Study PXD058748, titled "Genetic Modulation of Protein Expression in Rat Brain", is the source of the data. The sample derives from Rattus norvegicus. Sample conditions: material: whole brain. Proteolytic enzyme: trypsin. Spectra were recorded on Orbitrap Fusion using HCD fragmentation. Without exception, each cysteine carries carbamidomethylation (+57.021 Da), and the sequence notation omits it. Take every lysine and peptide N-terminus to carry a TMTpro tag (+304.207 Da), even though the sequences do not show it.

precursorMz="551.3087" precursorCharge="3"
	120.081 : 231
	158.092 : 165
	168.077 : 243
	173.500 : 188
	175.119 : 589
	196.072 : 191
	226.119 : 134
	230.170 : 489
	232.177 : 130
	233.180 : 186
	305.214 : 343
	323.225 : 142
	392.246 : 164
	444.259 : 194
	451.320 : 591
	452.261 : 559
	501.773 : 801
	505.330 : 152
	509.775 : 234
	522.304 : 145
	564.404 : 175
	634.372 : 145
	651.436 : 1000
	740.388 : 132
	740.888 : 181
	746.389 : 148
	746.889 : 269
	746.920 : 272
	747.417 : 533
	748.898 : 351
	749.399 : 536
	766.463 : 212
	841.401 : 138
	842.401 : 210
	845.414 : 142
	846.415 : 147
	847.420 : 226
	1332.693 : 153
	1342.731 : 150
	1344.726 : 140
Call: SLEDRPQFISR
Reliability: 0.99
PTMs: only the fixed ones; Elemental formula: C66[13C]7H119N19[15N]2O22; Monoisotopic mass: 1650.9014 Da; Share of listed intensity explained: 34%; Bonds covered: 7 of 10; Source protein: Unconventional myosin-IXa (Myo9a, Q9Z1N3); Organism: Rattus norvegicus; Observed mass: 1650.904 Da
Ions assigned: {"imm. F": 120.08, "y1-NH3": 158.09, "y1": 175.12, "cleaved tag": 305.21, "b1": 392.25, "y7^2": 452.26, "b2": 505.33, "y8^2": 509.78, "y4": 522.30, "b3": 634.37, "y6": 747.42, "b4": 749.40}